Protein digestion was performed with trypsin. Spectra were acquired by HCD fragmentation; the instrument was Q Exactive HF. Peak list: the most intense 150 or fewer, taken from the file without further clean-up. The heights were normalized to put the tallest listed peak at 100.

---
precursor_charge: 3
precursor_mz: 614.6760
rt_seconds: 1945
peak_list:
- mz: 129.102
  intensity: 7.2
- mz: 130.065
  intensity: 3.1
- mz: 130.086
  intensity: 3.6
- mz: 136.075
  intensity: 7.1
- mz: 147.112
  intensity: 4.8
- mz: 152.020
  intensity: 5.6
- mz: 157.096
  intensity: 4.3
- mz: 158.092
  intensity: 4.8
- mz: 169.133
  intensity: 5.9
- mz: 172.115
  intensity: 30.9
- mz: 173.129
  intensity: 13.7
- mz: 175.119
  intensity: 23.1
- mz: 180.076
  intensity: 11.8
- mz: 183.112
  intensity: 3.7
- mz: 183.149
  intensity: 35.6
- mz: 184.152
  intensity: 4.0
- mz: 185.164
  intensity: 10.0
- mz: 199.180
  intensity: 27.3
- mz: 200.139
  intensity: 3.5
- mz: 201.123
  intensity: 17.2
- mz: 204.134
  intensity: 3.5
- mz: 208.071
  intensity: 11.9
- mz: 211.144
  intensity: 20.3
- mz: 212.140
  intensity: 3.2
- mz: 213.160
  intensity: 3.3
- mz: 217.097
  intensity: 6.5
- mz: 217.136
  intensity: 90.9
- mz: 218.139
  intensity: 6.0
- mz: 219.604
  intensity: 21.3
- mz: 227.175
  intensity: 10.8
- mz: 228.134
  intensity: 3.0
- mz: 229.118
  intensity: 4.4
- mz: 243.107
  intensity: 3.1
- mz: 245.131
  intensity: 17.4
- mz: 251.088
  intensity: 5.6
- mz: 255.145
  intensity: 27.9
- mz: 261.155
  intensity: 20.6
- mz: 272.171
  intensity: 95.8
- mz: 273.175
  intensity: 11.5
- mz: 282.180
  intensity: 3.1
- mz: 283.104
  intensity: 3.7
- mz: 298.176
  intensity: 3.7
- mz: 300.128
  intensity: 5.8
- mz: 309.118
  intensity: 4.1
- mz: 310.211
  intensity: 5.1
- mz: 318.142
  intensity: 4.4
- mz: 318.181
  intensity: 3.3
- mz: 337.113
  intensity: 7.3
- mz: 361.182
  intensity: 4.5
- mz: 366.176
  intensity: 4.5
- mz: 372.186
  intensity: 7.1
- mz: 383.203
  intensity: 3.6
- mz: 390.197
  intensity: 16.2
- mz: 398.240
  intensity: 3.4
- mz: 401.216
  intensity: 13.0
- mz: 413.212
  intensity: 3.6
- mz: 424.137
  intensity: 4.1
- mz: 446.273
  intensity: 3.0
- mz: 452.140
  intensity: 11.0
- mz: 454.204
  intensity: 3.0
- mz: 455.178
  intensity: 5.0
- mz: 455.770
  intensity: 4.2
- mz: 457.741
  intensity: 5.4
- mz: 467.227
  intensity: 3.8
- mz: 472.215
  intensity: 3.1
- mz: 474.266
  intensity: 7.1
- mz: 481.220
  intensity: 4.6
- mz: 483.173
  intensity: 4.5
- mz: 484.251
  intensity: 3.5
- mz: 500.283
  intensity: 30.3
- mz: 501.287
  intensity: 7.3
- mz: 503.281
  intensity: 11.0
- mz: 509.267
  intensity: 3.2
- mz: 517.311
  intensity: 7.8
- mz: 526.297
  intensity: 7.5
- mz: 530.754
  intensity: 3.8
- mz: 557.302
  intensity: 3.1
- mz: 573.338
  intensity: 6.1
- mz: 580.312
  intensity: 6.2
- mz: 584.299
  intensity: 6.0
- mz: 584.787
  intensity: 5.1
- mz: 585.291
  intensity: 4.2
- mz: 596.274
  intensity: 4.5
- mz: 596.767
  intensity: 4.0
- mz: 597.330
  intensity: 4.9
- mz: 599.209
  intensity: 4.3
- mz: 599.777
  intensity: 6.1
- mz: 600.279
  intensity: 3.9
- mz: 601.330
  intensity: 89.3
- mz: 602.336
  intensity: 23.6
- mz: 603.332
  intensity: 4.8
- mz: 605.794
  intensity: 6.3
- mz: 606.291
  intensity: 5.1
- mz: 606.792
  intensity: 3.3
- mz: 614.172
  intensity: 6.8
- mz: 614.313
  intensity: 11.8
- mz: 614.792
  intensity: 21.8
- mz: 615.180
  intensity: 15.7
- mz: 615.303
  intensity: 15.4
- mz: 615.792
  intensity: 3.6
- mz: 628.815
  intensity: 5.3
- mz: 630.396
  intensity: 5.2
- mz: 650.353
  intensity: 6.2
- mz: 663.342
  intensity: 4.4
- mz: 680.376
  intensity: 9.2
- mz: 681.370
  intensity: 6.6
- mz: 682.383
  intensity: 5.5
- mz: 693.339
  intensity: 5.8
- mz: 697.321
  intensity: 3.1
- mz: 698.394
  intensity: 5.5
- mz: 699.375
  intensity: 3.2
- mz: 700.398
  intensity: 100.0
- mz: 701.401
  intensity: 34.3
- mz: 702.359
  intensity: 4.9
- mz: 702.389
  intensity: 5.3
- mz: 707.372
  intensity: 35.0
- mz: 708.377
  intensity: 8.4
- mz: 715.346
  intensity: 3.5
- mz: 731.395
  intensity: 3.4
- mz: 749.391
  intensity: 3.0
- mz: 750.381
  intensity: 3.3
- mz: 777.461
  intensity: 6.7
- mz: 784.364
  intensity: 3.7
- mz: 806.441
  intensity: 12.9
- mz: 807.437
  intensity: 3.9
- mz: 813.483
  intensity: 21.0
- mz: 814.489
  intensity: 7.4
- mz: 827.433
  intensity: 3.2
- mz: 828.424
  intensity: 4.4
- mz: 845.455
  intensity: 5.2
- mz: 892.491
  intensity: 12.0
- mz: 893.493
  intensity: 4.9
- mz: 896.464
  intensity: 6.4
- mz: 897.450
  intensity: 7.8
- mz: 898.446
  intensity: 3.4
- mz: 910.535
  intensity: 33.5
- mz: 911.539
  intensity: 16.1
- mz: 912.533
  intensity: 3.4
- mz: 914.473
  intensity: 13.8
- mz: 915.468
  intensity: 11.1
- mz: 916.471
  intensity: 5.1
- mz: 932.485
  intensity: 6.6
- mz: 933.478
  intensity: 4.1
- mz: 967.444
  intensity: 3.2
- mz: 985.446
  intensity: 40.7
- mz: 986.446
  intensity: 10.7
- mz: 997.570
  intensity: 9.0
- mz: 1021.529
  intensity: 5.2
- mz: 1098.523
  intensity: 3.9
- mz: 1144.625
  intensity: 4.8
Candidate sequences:
  LLGNQATFSPIVTVEPR, probability 99%
Elemental formula: C83H136N22O25
Backbone bonds with an ion: 14 of 16
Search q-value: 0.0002
Precursor neutral mass: 1841.006 Da
Residues the ladder does not order: G3-N4
Annotated peaks: 700.398: y6; 272.171: y2; 601.330: y5; 183.149: int PI-CO; 701.401: y6 isotope; 910.535: y8; 500.283: y4; 255.145: y2-NH3; 199.180: a2; 602.336: y5 isotope; 175.119: y1; 813.483: y7; 211.144: int PI; 201.123: int VT; 911.539: y8 isotope; 914.473: b9-H2O; 173.129: int VT-CO; 401.216: y3; 273.175: y2 isotope; 227.175: b2; 185.164: int IV-CO; 680.376: b7-H2O; 997.570: y9; 526.297: b5; 814.489: y7 isotope; 501.287: y4 isotope; 932.485: b9; 650.353: y12-NH3 2+; 580.312: b6-NH3; 584.299: y5-NH3; 300.128: int GNQ; 698.394: b7; 682.383: y6-H2O; 845.455: b8; 310.211: int PIV; 597.330: b6; 158.092: y1-NH3; 1144.625: y10; 229.118: int VE; 828.424: b8-NH3; 455.770: y8 2+; 184.152: int PI-CO isotope; 298.176: int SPI; 183.112: int VT-H2O; 413.212: int LGNQ; 383.203: y3-H2O; 398.240: b4; 213.160: int IV; 827.433: b8-H2O; 509.267: b5-NH3; 243.107: int NQ